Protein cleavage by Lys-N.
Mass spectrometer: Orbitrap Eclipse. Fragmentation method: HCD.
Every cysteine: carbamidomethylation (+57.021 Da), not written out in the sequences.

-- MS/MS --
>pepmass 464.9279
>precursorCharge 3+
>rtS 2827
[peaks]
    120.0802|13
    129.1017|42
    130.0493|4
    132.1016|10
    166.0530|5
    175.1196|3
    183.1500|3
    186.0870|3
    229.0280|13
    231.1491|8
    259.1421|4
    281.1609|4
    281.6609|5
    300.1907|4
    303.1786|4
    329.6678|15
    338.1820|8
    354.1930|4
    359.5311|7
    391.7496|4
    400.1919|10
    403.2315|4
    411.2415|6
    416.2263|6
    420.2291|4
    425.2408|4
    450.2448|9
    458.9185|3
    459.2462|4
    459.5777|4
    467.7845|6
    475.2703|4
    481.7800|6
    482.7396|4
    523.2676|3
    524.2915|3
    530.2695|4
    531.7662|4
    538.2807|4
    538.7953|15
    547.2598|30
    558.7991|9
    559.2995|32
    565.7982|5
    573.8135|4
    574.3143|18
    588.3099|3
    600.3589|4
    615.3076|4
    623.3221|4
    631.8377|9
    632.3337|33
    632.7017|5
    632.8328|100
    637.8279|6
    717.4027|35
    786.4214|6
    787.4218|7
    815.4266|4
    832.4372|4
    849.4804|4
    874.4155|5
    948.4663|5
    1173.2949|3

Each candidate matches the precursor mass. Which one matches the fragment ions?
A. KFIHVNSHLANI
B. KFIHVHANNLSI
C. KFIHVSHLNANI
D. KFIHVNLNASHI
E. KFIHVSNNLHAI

Answer C: KFIHVSHLNANI.

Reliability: near certain, 99%
Fragment matches: F immonium = 120.0802, y1 = 132.1016, b2-NH3 = 259.1421, internal-SHL = 338.1820, b7-H2O^2 = 416.2263, b7^2 = 425.2408, precursor-H2O^3 = 458.9185, precursor-NH3^3 = 459.2462, precursor-NH3^3 M+1 = 459.5777, b8^2 = 481.7800, b9^2 = 538.7953, y10^2 = 559.2995, b10-NH3^2 = 565.7982, b10^2 = 574.3143, y11^2 = 632.8328, b7-NH3 = 832.4372, b7 = 849.4804